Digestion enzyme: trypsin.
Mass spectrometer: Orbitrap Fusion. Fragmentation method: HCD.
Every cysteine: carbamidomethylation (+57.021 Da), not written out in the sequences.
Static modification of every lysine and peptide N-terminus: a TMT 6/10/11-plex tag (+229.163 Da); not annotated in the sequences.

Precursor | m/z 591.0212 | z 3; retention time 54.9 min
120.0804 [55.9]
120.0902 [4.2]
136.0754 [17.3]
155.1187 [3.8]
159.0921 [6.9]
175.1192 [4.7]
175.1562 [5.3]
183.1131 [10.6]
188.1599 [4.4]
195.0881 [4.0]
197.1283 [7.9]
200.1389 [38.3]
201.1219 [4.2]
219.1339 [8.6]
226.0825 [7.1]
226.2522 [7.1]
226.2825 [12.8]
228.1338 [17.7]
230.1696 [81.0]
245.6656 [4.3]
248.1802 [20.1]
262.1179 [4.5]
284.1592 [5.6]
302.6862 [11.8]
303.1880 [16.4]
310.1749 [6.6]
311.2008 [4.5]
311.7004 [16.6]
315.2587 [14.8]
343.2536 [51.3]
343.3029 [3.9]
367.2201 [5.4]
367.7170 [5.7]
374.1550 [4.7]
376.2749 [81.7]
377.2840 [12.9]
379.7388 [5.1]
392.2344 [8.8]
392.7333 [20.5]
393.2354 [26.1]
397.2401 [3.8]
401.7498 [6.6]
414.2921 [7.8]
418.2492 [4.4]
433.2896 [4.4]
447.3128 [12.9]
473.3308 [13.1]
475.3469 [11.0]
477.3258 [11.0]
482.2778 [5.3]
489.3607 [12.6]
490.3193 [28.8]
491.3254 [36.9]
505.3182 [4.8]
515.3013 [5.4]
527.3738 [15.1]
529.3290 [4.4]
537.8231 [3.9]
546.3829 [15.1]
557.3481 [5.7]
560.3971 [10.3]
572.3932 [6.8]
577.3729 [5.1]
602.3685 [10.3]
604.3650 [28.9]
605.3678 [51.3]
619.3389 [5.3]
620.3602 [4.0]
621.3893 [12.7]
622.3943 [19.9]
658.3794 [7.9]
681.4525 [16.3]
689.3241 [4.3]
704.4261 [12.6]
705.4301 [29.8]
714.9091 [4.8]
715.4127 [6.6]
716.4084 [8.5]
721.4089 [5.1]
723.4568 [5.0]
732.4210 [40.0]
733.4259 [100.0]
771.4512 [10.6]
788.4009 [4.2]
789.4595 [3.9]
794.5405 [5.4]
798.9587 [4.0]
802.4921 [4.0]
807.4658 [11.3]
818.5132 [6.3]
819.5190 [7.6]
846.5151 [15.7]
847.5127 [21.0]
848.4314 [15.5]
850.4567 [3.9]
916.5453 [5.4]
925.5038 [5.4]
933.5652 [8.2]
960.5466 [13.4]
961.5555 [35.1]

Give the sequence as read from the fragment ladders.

Precursor m/z 591.0212, charge 3+, neutral mass 1770.042 Da.

y series (read from the C-terminus; start 19.018, water plus a proton):
y1 376.2749: +357.2571 = K(+229.16)
y2 473.3308: +97.0559 = P
y3 602.3685: +129.0377 = E
Interval from the last y ion to the full peptide (MH+): 1168.68 = a gap, left open

b ladder, read from the N-terminal end, beginning with a proton (1.007):
b1 343.2536: +342.2463 = L/I with the terminal +229.16
b2 529.3290: +186.0754 = W
b3 658.3794: +129.0504 = E
b4 771.4512: +113.0718 = L/I

The complement of y 602.3685 lies 398.24 from b 771.4512: a gap, left open

Result: LWEL[gap 398.24]EPK, incomplete where a mass is shown. L is written for L/I.

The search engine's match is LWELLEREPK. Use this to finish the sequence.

LER weighs 398.228, for the gap of 398.24.
The whole peptide comes to 1770.045 Da, against 1770.042 measured.

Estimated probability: 99%
Assignments: 159.0921 Imm-W | 230.1696 whole tag | 315.2587 a1+ | 343.2536 b1+ | 376.2749 y1+ | 379.7388 y4++ | 473.3308 y2+ | 529.3290 b2+ | 557.3481 y7++ | 602.3685 y3+ | 658.3794 b3+ | 714.9091 y9++ | 715.4127 y9++ iso1 | 771.4512 b4+